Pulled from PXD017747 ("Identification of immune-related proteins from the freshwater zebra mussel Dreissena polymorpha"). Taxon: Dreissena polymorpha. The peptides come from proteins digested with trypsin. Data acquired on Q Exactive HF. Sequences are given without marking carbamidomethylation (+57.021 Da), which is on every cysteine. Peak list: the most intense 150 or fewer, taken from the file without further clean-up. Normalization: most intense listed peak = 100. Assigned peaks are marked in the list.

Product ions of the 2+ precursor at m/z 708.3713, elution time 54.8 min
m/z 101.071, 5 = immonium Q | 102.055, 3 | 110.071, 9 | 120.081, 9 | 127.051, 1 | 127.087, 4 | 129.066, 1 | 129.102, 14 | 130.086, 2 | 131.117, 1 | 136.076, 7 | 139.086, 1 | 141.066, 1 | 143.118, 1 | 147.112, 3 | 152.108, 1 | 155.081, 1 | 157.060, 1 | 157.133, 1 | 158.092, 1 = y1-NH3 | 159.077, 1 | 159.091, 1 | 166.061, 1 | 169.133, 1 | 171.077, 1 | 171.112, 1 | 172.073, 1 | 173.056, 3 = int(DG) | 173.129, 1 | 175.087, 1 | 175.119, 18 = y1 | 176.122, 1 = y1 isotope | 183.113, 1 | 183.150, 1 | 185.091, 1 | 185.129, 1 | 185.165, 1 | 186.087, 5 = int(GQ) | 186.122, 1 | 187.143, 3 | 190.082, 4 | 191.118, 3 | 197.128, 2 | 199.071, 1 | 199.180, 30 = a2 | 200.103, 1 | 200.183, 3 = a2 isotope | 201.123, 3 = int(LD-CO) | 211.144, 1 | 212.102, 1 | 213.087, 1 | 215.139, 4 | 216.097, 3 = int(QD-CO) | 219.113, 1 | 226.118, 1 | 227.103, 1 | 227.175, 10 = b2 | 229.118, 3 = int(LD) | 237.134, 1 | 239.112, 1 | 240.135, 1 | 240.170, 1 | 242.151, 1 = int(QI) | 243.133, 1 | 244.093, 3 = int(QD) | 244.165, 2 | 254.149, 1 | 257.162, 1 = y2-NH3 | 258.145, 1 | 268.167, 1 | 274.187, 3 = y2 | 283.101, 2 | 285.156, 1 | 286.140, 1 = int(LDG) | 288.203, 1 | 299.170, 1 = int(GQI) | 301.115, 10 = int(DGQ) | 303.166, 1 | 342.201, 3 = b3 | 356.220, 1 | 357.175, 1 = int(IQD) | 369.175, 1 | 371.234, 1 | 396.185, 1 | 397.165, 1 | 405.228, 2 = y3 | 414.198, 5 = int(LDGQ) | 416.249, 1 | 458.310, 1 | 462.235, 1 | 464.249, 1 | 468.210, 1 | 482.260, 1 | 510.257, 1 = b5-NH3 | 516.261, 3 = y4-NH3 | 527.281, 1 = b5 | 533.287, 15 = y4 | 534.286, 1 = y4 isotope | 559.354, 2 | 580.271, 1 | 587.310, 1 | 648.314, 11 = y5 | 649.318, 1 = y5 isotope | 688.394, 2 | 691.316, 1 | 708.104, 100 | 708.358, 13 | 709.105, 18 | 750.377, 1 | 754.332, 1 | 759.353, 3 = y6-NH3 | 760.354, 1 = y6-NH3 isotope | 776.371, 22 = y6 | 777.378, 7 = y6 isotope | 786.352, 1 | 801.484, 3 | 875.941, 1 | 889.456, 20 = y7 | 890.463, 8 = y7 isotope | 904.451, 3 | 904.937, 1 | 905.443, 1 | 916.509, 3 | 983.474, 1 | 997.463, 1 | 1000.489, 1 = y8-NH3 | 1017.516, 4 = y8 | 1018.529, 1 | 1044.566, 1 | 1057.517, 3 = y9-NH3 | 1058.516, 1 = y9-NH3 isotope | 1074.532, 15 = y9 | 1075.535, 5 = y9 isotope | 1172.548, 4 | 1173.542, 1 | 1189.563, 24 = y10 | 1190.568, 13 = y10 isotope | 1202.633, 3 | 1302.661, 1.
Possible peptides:
  LLDGQIQDQMVR, almost certain, 99%
Modifications: none | Molecular formula: C59H102N18O20S | Calculated mass: 1414.7238 Da | Mass error: +3.0 ppm | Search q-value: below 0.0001 | Protein match: Tetraspanin (DPMN_165362, A0A9D4EVY7) | Location: 226-237 | Taxon: Dreissena polymorpha | Stretches of unproven order: none